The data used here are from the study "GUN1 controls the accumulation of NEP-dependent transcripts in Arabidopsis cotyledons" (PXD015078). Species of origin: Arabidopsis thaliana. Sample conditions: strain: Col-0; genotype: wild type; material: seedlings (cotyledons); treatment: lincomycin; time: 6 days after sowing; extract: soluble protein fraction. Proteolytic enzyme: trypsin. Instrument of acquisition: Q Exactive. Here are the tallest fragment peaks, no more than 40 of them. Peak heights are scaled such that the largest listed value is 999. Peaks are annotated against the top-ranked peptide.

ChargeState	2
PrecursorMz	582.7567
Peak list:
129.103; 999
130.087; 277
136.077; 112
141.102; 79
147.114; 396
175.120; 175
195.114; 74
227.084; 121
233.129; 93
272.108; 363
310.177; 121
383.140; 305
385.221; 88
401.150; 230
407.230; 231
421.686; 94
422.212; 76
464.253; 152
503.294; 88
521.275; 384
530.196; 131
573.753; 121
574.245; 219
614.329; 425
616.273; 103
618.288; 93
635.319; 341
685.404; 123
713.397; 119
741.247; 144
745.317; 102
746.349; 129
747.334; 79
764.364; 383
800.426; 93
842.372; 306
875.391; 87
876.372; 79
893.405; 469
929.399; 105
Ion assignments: y(1)-H2O = 129.103 | y(1)-NH3 = 130.087 | imm. Y = 136.077 | y(1) = 147.114 | b(2) = 272.108 | y(2) = 310.177 | b(3)-H2O = 383.140 | b(3) = 401.150 | y(3) = 407.230 | y(4) = 464.253 | y(5) = 521.275 | b(4) = 530.196 | precursor-H2O++ = 573.753 | precursor-NH3++ = 574.245 | y(6)-NH3 = 618.288 | y(6) = 635.319 | b(7)-NH3 = 741.247 | y(7)-H2O = 746.349 | y(7)-NH3 = 747.334 | y(7) = 764.364 | y(8)-H2O = 875.391 | y(8)-NH3 = 876.372 | y(8) = 893.405
ID: C[Pyro-carbamidomethyl]KEENGGPYK, favoured